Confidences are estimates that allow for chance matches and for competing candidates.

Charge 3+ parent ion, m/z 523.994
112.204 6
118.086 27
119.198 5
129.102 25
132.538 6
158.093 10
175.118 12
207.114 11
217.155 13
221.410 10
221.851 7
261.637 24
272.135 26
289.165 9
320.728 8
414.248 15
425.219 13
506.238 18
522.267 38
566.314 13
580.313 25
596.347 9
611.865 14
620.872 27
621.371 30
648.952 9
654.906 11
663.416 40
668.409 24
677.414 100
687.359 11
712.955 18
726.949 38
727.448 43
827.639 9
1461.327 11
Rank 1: LKKNLALSRESLVV (60%); alternatively other (40%)
Precursor neutral mass: 1568.960 Da
Fragment assignments:
b12(2+) 677.414
b13(2+) M+1 727.448
b13(2+) 726.949
b11(2+) M+1 621.371
b11(2+) 620.872
y1 118.086
b12-H2O(2+) 668.409
b11-H2O(2+) 611.865
y2 217.155

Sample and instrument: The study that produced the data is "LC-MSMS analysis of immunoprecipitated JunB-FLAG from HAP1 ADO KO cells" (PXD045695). Taxon: Homo sapiens. Sample details: strain: HAP1; material: cells; genotype: ADO knockout, transfected with JUNB-FLAG plasmid; health: chronic myelogenous leukemia derived cell line; treatment: non-targeting control siRNA; dose: 25 nM siRNA; medium: IMDM; extract: JUNB-FLAG immunoprecipitation (Flag-Trap), Arg-C digest. The measurements used Orbitrap Eclipse as the mass spectrometer and HCD for fragmentation.